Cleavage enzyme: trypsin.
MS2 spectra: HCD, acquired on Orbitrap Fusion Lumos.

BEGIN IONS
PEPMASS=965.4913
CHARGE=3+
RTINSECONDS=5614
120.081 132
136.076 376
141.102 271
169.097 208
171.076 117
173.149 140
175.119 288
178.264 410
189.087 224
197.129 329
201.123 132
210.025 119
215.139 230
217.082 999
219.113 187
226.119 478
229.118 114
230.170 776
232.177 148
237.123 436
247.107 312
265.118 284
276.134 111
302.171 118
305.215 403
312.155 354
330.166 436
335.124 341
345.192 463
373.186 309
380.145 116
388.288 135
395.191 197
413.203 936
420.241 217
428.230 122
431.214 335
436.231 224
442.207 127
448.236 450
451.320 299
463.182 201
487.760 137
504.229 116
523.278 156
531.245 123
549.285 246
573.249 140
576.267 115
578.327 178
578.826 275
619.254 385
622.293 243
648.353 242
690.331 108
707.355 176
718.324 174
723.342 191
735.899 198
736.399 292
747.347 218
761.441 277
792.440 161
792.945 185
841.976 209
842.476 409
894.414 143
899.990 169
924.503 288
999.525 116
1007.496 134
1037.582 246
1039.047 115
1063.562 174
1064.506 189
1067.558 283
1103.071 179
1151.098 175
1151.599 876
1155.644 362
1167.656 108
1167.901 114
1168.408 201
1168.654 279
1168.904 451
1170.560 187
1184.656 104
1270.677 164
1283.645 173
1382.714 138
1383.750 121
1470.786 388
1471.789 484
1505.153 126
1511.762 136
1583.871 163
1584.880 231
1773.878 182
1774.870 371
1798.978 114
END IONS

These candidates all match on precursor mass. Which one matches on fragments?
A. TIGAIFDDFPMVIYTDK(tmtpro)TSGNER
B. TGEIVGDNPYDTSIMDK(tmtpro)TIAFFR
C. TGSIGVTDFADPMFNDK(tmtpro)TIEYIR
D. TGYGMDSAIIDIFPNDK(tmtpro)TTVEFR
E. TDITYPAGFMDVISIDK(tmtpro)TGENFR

Choice E (TDITYPAGFMDVISIDK(tmtpro)TGENFR).

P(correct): 0.99
Peak assignments: 120.081 (F immonium), 136.076 (Y immonium), 175.119 (y1), 189.087 (a2), 217.082 (b2), 226.119 (internal PAG), 276.134 (internal AGF), 302.171 (a3), 305.215 (whole tag), 312.155 (b3-H2O), 330.166 (b3), 373.186 (internal PAGF), 413.203 (b4-H2O), 431.214 (b4), 436.231 (y3), 504.229 (internal PAGFM), 576.267 (b5-H2O), 578.327 (y7²⁺), 619.254 (internal PAGFMD), 622.293 (y5), 723.342 (y6), 735.899 (y10²⁺), 736.399 (y10²⁺ 13C), 792.440 (y11²⁺), 792.945 (y11²⁺ 13C), 841.976 (y12²⁺), 842.476 (y12²⁺ 13C), 1151.098 (y18²⁺), 1155.644 (y7), 1270.677 (y8), 1383.750 (y9), 1470.786 (y10), 1471.789 (y10 13C), 1583.871 (y11), 1584.880 (y11 13C)